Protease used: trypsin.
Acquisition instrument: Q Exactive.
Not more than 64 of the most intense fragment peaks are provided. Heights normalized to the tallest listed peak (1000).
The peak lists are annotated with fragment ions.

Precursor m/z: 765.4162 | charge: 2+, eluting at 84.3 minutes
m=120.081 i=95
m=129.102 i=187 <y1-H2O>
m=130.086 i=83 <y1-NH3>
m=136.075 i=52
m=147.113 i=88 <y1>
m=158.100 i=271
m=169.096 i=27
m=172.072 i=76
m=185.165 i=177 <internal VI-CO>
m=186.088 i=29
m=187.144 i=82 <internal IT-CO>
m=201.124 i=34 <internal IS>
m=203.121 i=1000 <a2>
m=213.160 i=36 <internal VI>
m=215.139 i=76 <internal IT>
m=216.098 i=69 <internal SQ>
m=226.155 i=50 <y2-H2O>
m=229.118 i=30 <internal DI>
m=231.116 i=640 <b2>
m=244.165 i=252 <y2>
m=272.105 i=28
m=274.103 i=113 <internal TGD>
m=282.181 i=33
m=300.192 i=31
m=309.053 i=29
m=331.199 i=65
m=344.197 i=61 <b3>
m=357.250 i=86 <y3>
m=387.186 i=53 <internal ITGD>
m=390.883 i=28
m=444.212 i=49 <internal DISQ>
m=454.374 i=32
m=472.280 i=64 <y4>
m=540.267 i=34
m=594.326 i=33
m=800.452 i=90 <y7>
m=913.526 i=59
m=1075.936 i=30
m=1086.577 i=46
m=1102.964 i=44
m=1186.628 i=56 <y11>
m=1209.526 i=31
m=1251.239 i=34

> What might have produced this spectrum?
MVITGDISQIDLPK
Match confidence: 99%
Not ruled out: none close

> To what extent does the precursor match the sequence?
With a calculated m/z of 765.4158, the error comes to +0.5 ppm.

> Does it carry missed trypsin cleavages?
None were missed.

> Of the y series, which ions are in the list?
y1, y2, y3, y4, y7 and y11.